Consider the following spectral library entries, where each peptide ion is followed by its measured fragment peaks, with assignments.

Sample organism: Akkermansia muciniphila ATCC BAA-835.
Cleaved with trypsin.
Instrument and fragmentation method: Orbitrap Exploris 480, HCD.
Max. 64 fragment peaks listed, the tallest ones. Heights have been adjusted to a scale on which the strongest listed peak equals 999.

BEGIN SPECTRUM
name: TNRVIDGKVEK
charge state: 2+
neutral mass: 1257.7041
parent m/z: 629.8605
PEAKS
502.335:999
613.404:232
699.379:231 <b6>
129.102:210 <y1-H2O>
620.857:190 <prec-H2O++>
484.326:136
556.807:132 <b10++>
884.497:126 <b8>
586.406:116
560.339:115 <y5>
983.563:109 <b9>
276.155:106 <y2>
244.166:101
313.187:92
147.113:87 <y1>
1112.604:75 <b10>
258.145:74 <y2-H2O>
200.103:72
375.224:70 <y3>
492.285:69 <b9++>
483.284:68 <b9-H2O++>
565.812:65
612.300:50
317.219:49
175.119:48
240.133:47
773.432:46
955.569:46 <a9>
607.851:45
584.352:40 <b5>
130.087:37 <y1-NH3>
1130.634:36
442.754:35 <b8++>
612.420:34
412.258:32
965.562:31 <b9-H2O>
756.397:30 <b7>
626.023:28
399.273:27
218.150:27
616.318:27
458.310:27
430.303:26
286.189:25
478.291:25
226.155:24
621.843:24
215.139:24
110.072:24
498.268:21
386.167:21
355.199:20
275.134:20
542.810:19
887.530:19
1016.433:19
532.276:18
778.331:18
258.112:17
585.728:17
186.125:17
254.162:17
576.723:17
372.208:16
END SPECTRUM
Chance of being right: 99%

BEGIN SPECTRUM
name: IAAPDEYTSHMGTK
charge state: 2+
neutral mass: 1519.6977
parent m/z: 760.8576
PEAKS
633.277:999 <y11++>
1265.548:466 <y11>
185.128:454 <b2>
668.796:316 <y12++>
1168.491:218 <y10>
924.425:198 <y8>
1053.465:168 <y9>
660.309:140 <y6>
157.133:136 <a2>
624.272:131 <y11-H2O++>
342.130:129 <internal PDE>
256.165:123 <b3>
213.087:114 <internal PD>
129.102:108 <y1-H2O>
1336.586:86 <y12>
436.223:82 <y4>
305.182:76 <y3>
573.282:73 <y5>
584.749:62 <y10++>
505.190:46 <internal PDEY>
1247.531:45 <y11-H2O>
659.787:43 <y12-H2O++>
284.123:41 <internal APD>
961.370:40
830.328:40
527.239:39 <y9++>
1025.521:38
185.097:37
704.318:36 <y13++>
976.000:36
1407.633:36 <y13>
1035.456:35 <y9-H2O>
743.357:35 <y7-H2O>
518.231:35 <y9-H2O++>
147.113:34 <y1>
230.150:32 <y2-H2O>
141.102:31 <internal AP-CO>
413.164:30 <internal APDE>
477.199:30
615.258:29
803.436:27
1150.469:25
211.144:24
1119.425:23
169.097:23 <internal AP>
175.119:22
110.071:22 <imm H>
1018.396:21
248.163:20 <y2>
1408.618:20
852.970:20
751.872:19
1137.449:19
969.514:18
606.244:18 <internal PDEYT>
329.219:17
1068.568:17
734.899:16
1066.551:16
1032.410:16
385.172:15
906.413:15 <y8-H2O>
576.237:15 <y10-NH3++>
115.088:15
END SPECTRUM
Chance of being right: 99%

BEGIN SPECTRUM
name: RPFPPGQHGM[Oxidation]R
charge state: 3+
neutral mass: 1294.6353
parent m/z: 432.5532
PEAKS
710.347:999
404.203:820
581.304:725
127.087:615
411.220:612 <prec-CH4SO+++>
401.229:565 <b3>
155.081:387
466.277:342
175.119:335 <y1>
692.336:268
110.071:214 <imm H>
652.359:207 <b6>
780.417:197 <b7>
452.237:196 <y4-CH4SO>
346.671:192
315.177:189 <y3-CH4SO>
129.102:188
405.545:171
254.161:165 <b2>
423.708:149
516.234:146 <y4>
379.175:138 <y3>
226.621:136 <y4-CH4SO++>
734.371:135 <y7-CH4SO>
662.309:122
637.318:114 <y6-CH4SO>
416.231:105
415.201:100
681.395:95
448.215:92 <y8++>
249.645:89 <b4++>
284.123:89
752.417:88 <a7>
258.621:88 <y4++>
399.154:87
733.349:87
136.075:86
426.878:83 <prec-NH3+++>
386.192:81
101.071:69 <imm Q>
303.215:69
157.133:63
245.170:62
175.091:60
781.434:57
112.087:56 <imm R-NH3>
157.109:56 <y1-H2O>
720.339:52
445.251:51
102.055:51
104.053:51 <imm M>
798.379:51
701.320:51 <y6>
147.114:50
120.081:48 <imm F>
314.083:48
395.203:46
563.285:46
244.167:45
561.268:45 <b10++>
717.349:42
227.103:42
550.271:42
620.298:42
END SPECTRUM
Chance of being right: 99%

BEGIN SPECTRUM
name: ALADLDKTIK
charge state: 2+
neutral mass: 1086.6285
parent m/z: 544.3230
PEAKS
731.376:999
157.133:620 <a2>
903.515:619 <y8>
846.403:560
129.102:529 <y1-H2O>
185.128:353 <b2>
131.118:348
872.529:307
242.150:277
832.478:241 <y7>
452.261:211 <y8++>
390.198:191
850.515:186
957.435:182
503.283:175
436.767:172
244.093:163
357.176:156
147.113:149 <y1>
225.123:143
717.451:124 <y6>
366.191:123
508.802:117 <y9++>
478.726:113
237.134:99
216.134:88
634.324:88
130.086:84 <y1-NH3>
494.291:81
604.366:74 <y5>
585.268:74
828.423:72
110.071:69
644.323:68
676.410:66
344.127:66
489.342:63 <y4>
791.417:58
175.118:58
793.498:57
775.473:56
757.412:55
739.391:55
457.215:53
208.097:53
974.461:52
958.427:51
714.348:51
700.294:50
628.350:48
686.357:47
609.342:47
416.744:46 <y7++>
373.172:46
583.353:46
104.053:46
627.349:45
713.370:45
197.129:43
885.496:43 <y8-H2O>
456.226:43
227.067:43
166.061:42
686.686:42
END SPECTRUM
Chance of being right: 99%

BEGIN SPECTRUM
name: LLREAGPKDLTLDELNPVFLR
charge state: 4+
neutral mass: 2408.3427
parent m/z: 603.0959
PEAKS
631.393:999 <y5>
711.901:451 <b13++>
776.424:385 <b14++>
745.435:352 <y6>
316.200:318 <y5++>
435.271:220 <y3>
640.380:166 <b6>
534.342:159 <y4>
597.845:155 <b11++>
102.055:154 <imm E>
756.402:146
356.195:138
129.102:135
588.842:131 <b11-H2O++>
767.414:121 <b14-H2O++>
547.321:105 <b10++>
654.391:104 <b12++>
175.119:103 <y1>
583.361:99 <b5>
197.128:98 <internal PV>
120.081:87 <imm F>
645.389:83 <b12-H2O++>
245.077:82 <internal DE>
136.076:81
169.134:79 <internal PV-CO>
228.134:75 <internal LN>
754.445:71
762.426:70
833.466:66 <b15++ isotope>
889.986:63 <b16++>
700.419:62
719.885:61
710.875:59
110.071:57
980.557:56 <b9>
832.968:56 <b15++>
703.397:55 <b13-H2O++ isotope>
490.783:55 <b9++>
187.144:50 <internal LT-CO>
702.892:49 <b13-H2O++>
330.165:49 <internal DLT>
288.203:48 <y2>
645.882:45
614.370:43 <y5-NH3>
215.139:42 <internal LT>
312.155:42 <internal DLT-H2O>
819.459:41
229.118:40 <internal DL>
856.372:39
598.839:39 <prec-NH3++++>
383.277:37 <b3>
199.181:37 <a2>
646.362:36
820.849:36
865.515:35
201.123:35 <internal DL-CO>
584.353:35
556.319:34
633.392:34
185.166:33
512.319:33 <b4>
335.188:33
669.856:32
583.844:31
END SPECTRUM
Chance of being right: 99%